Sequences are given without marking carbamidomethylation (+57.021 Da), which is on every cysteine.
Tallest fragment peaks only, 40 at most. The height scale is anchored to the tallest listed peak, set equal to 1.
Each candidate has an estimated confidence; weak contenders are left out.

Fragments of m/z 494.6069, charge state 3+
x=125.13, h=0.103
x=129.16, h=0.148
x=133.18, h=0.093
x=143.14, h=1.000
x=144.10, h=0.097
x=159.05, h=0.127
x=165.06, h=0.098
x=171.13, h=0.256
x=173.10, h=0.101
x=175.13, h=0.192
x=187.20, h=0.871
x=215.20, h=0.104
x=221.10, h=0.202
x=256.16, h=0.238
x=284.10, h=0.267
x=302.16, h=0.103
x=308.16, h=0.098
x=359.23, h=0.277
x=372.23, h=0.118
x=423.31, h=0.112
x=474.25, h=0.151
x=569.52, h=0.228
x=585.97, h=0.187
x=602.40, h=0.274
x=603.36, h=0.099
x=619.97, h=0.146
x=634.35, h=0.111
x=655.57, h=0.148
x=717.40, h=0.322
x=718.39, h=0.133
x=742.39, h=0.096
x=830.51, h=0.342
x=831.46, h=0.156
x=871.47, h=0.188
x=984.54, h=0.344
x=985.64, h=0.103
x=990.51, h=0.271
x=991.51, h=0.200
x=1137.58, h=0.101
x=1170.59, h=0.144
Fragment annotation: imm W (159.05), a2+ (187.20), b2+ (215.20), a3+ (284.10), y3+ (372.23), y10+++ (423.31), y9++ (585.97), y10++ (634.35), y6+ (742.39), y7+ (871.47), y8+ (984.54), y8+ 13C (985.64), y9+ (1170.59)
Rank 1: TIPWLEDRVPQK
Probability: 90%
Elemental formula: C68H108N18O19
Matched intensity: 33%
Backbone bonds with an ion: 6 of 11

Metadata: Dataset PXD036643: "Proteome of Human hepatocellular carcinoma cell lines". The origin of the sample is Homo sapiens. Recorded for this sample: run type: fraction series; strain: HCCLM3; material: cultured cells; health: hepatocellular carcinoma; medium: DMEM with 10% fetal bovine serum; extract: whole-cell lysate tryptic peptides, high-pH reversed-phase fractionated; fraction: 5. Cleaved with trypsin. Instrument used: Q Exactive HF. Fragmentation used: HCD. Fragment m/z values are accurate only to about 0.5.